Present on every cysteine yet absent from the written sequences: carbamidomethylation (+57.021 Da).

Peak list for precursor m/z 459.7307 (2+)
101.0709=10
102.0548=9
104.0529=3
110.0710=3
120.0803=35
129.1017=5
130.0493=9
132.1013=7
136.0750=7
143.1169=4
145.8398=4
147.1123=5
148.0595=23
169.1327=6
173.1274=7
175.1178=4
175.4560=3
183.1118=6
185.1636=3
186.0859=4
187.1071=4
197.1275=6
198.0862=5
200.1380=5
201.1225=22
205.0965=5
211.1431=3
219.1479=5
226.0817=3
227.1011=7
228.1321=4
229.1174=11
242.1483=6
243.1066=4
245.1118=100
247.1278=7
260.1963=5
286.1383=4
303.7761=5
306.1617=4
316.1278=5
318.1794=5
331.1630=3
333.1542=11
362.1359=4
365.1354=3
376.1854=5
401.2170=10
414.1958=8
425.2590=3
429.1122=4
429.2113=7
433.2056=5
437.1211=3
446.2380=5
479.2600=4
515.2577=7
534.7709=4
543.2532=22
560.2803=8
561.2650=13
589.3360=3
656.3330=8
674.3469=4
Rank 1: QGFIDLPE
Match confidence: 0.99
Formula: C42H63N9O14; Theoretical neutral mass: 917.4494 Da; Error: -2.8 ppm; Bond coverage: 6 of 7; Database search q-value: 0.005; From protein: Betaine--homocysteine S-methyltransferase 1-like (LOC116294619, A0A6P8HSE7); Measured neutral mass: 917.447 Da; Residues whose order the peaks leave open: Q1-G2
Fragment assignments: 101.0709 [a1] | 102.0548 [immonium E] | 120.0803 [immonium F] | 130.0493 [y1-H2O] | 148.0595 [y1] | 186.0859 [b2] | 201.1225 [int. ID-CO] | 205.0965 [int. GF] | 211.1431 [int. LP] | 227.1011 [y2-H2O] | 229.1174 [int. ID] | 245.1118 [y2] | 316.1278 [b3-NH3] | 318.1794 [int. GFI] | 333.1542 [b3] | 376.1854 [int. FID] | 429.2113 [b4-NH3] | 433.2056 [int. GFID] | 446.2380 [b4] | 543.2532 [b5-H2O] | 561.2650 [b5] | 656.3330 [b6-H2O] | 674.3469 [b6]

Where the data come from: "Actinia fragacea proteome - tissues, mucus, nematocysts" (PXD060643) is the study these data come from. Material from Actinia fragacea was analysed. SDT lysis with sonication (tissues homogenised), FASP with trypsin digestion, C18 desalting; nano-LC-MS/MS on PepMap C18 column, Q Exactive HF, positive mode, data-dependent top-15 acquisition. The peptides come from proteins digested with trypsin. Acquisition: HCD on Q Exactive HF.